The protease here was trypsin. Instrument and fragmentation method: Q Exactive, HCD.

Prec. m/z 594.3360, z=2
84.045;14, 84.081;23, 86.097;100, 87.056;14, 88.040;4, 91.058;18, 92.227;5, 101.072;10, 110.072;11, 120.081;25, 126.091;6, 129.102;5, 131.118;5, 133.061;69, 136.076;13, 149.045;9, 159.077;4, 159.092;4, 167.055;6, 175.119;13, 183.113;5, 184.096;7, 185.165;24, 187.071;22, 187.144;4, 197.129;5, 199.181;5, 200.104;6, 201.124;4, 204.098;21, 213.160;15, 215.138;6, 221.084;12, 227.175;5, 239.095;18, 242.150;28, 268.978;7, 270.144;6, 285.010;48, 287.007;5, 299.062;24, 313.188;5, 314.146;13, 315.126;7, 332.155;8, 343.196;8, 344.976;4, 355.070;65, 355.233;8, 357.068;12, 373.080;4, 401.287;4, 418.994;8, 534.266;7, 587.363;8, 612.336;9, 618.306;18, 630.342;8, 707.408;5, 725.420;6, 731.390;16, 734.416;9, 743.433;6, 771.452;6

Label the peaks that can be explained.
| m/z | ion |
|---|---|
| 133.061 | y1 |
| 204.098 | y2 |
| 332.155 | y3 |
| 242.150 | b3 |
| 343.196 | b4 |
| 630.342 | b7 |
| 743.433 | b8 |
| 187.071 | y2-17 |
| 314.146 | y3-18 |
| 315.126 | y3-17 |
| 612.336 | b7-18 |
| 725.420 | b8-18 |
| 101.072 | a2 |
| 313.188 | internal LQA |
| 355.233 | internal LLQ |
| 84.045 | immonium Q-17 |
| 86.097 | immonium L/I |
| 87.056 | immonium N |

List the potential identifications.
{"AGITSSLLLQAN": "99%"}

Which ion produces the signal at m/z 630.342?
The peak at m/z 630.342 is the ion b7, which here means the first 7 residues (AGITSSL), charge 1+.

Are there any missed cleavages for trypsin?
Count: 0.

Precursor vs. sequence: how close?
Calc. m/z 594.3352, error +1.4 ppm.